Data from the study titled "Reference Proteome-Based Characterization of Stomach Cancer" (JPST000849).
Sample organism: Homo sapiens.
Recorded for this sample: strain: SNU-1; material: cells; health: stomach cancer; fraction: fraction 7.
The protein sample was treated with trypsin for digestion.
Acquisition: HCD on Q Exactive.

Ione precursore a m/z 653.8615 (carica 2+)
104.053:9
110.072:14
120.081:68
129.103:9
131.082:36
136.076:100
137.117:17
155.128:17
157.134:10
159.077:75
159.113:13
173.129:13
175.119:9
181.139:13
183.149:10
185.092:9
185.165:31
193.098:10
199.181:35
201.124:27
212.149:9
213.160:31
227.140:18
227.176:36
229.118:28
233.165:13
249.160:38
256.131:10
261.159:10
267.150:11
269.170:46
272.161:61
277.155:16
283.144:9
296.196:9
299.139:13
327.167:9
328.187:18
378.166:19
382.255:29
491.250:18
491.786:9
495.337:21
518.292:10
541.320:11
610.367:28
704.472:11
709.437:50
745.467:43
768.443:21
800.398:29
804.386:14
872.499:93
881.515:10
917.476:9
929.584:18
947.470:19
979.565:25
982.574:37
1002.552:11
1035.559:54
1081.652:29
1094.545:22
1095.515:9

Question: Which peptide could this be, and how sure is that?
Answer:
* SALYYVDLIGGK[+8.0142] (high)

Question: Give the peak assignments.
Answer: 136.076 [immonium Y]; 872.499 [y8+]; 159.077 [b2+]; 272.161 [b3+]; 1035.559 [y9+]; 709.437 [y7+]; 269.170 [y3+]; 249.160 [internal LY-CO]; 131.082 [a2+]; 227.176 [internal LI]; 199.181 [internal LI-CO]; 382.255 [y4+]; 229.118 [internal DL]; 610.367 [y6+]; 201.124 [internal DL-CO]; 495.337 [y5+]; 378.166 [internal YVD]; 328.187 [internal VDL]; 491.250 [internal YVDL]; 155.128 [y1+]; 137.117 [y1-H2O+]; 277.155 [internal LY]; 212.149 [y2+]

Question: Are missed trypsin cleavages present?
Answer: Count: 0.

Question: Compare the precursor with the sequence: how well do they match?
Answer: We calculate m/z 653.8603, so the error is +1.9 ppm.